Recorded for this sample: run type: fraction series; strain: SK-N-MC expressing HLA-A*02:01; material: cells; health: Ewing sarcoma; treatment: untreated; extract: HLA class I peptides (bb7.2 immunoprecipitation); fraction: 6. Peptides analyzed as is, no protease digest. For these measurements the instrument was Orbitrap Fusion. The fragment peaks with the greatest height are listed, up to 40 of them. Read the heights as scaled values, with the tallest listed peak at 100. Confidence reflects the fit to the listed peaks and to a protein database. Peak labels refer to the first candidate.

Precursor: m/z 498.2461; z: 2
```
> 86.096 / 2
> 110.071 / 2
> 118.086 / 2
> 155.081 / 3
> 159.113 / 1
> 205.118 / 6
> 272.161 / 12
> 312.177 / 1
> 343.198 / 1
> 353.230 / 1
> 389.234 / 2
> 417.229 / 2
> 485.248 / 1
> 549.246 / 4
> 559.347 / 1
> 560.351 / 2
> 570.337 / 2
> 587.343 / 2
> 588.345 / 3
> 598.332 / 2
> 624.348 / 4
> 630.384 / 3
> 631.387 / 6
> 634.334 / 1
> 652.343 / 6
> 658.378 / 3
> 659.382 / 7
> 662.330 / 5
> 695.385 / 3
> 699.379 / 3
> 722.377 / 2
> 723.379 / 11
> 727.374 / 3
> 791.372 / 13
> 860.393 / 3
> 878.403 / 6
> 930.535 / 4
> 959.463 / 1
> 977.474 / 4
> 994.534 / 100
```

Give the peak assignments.
- y1 +V, 118.086
- y2 +S, 205.118
- b5, 549.246
- b6 +L, 662.330
- b7 +E, 791.372
- b8 +S, 878.403
- b5-CH4SO, 485.248
- b6-CH4SO, 598.332
- b7-CH4SO, 727.374
- b8-H2O, 860.393
- a6, 634.334
- immonium L/I, 86.096

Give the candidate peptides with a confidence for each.
RM(ox)SSALESV
Confidence in the match: 0.99
Runners-up: none
Probably co-isolated: RM(ox)LPHAPGV (2+), giving y3 272.161, y4 343.198, b3 417.229, b6 722.377